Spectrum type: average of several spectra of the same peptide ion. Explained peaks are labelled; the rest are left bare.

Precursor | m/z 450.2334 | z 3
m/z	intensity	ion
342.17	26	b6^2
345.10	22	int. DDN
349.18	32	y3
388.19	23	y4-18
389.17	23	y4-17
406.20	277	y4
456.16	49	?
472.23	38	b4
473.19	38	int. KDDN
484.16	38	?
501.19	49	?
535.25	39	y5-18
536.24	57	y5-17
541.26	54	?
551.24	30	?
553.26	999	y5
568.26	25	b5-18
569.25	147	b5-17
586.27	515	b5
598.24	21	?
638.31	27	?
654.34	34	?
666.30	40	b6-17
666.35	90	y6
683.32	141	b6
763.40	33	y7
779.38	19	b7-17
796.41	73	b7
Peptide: LKDDNPLFGSSR
Estimated probability: 99%
Elemental formula: C58H93N17O20 | Calculated monoisotopic mass: 1347.6783 Da | Cleavages seen: 6 of 11 | Order not shown by the fragments: L1-D4, S10-R12

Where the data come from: Source organism: Zea mays. The fragments were produced by CID.